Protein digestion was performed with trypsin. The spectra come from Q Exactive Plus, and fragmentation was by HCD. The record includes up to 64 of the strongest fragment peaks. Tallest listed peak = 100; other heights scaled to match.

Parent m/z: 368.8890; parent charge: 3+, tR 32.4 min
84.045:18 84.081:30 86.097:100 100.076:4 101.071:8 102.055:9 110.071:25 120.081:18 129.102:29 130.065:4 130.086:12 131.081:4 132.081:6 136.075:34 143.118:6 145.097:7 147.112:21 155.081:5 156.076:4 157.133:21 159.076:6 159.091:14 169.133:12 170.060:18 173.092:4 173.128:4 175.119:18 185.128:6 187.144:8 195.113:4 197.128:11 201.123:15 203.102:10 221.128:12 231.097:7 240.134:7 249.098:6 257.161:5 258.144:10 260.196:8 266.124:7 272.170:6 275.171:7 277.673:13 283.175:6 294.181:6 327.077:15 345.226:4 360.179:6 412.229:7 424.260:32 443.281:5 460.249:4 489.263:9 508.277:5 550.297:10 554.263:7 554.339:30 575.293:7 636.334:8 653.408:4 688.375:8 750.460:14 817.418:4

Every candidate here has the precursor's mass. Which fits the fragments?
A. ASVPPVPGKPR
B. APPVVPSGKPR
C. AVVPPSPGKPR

A
Looking at matched b and y ions, we get 9 for A, 2 for B and 4 for C.

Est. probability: 99%
Interpreted peaks: 424.26 is y8²⁺; 554.34 is y5; 84.08 is K-NH3 immonium; 175.12 is y1; 750.46 is y7; 277.67 is y5²⁺; 258.14 is b3; 240.13 is b3-H2O; 283.18 is y8³⁺; 159.08 is b2; 272.17 is y2; 131.08 is a2; 653.41 is y6